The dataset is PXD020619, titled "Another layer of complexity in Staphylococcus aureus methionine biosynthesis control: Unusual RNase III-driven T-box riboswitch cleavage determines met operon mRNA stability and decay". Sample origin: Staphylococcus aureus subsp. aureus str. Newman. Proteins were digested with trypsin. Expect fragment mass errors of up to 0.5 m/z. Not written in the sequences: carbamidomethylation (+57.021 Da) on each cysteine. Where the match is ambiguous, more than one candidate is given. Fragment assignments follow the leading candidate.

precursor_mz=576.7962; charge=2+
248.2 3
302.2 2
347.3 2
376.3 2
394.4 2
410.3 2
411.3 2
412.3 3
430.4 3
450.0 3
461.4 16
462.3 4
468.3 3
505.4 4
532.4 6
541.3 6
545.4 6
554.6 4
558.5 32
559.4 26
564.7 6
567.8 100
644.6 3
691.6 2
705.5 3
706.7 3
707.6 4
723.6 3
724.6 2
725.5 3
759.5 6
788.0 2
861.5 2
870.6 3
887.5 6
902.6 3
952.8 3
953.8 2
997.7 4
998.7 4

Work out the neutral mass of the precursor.
Applying (m/z − 1.00728) × 2 yields 1151.578 Da.

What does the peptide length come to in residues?
Residues: 9.

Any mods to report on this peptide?
Yes, as follows: a heavy SILAC label on K2 and a heavy SILAC label on K9.

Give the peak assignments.
precursor-H2O²⁺ = 567.8; y7 = 887.5; y6 = 759.5; y4 = 545.4; b8 = 998.7; b6-H2O = 705.5; y3 = 430.4; y5 = 644.6; y7-NH3 = 870.6; y3-H2O = 412.3; b3 = 394.4; b3-H2O = 376.3

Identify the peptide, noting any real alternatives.
EK[Label:13C(6)15N(2)]QDVDQFK[Label:13C(6)15N(2)]
Chance of being right: 99%

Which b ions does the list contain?
b3 and b8.